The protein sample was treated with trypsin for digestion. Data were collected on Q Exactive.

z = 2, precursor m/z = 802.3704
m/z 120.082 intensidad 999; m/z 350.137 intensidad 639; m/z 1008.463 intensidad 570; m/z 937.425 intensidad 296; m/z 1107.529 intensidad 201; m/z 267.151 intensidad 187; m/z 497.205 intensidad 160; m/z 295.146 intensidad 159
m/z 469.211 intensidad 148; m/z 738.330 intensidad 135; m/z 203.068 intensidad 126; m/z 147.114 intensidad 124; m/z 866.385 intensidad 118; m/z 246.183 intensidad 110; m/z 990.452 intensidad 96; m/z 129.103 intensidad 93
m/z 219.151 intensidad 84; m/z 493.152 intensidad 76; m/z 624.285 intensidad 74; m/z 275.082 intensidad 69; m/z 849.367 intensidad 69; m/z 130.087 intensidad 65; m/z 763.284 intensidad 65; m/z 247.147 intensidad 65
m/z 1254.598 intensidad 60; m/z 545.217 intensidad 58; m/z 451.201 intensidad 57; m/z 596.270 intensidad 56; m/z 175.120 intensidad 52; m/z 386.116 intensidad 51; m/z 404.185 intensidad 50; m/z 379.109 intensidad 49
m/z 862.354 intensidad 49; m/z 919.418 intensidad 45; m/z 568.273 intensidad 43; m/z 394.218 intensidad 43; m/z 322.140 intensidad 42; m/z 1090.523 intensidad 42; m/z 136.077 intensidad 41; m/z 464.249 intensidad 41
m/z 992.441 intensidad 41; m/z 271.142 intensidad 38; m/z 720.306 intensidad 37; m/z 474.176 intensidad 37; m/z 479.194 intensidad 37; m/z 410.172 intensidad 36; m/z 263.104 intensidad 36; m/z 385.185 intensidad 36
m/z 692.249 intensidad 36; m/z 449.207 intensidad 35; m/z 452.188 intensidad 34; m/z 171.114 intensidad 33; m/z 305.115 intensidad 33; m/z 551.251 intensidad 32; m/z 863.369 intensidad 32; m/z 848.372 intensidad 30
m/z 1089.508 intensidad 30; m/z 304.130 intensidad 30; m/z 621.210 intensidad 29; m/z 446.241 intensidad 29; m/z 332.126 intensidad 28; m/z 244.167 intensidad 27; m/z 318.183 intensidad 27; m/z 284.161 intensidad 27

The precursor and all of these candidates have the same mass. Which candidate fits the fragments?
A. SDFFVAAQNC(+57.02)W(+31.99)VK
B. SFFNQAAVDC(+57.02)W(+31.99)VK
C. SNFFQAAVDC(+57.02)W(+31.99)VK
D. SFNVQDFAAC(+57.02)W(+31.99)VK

A, sequence SDFFVAAQNC(+57.02)W(+31.99)VK. Matched b and y ions per candidate: 15 for A, 4 for B, 4 for C and 4 for D.

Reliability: 0.90
Marked peaks: [(147.114, "y(1)"), (246.183, "y(2)"), (464.249, "y(3)"), (624.285, "y(4)"), (738.330, "y(5)"), (866.385, "y(6)"), (937.425, "y(7)"), (469.211, "y(7)^2"), (1008.463, "y(8)"), (1107.529, "y(9)"), (1254.598, "y(10)"), (203.068, "b(2)"), (350.137, "b(3)"), (497.205, "b(4)"), (596.270, "b(5)"), (129.103, "y(1)-H2O"), (130.087, "y(1)-NH3"), (446.241, "y(3)-H2O"), (332.126, "b(3)-H2O"), (479.194, "b(4)-H2O"), (322.140, "a(3)"), (171.114, "VA internal"), (219.151, "FV-CO internal"), (247.147, "FV internal"), (263.104, "DF internal"), (267.151, "FF-CO internal"), (271.142, "AAQ internal"), (275.082, "NC(+57.02) internal"), (295.146, "FF internal"), (318.183, "FVA internal"), (379.109, "C(+57.02)W(+31.99) internal"), (385.185, "AAQN internal"), (394.218, "FFV internal"), (410.172, "DFF internal"), (474.176, "AQNC(+57.02) internal"), (493.152, "NC(+57.02)W(+31.99) internal"), (621.210, "QNC(+57.02)W(+31.99) internal"), (120.082, "immonium F")]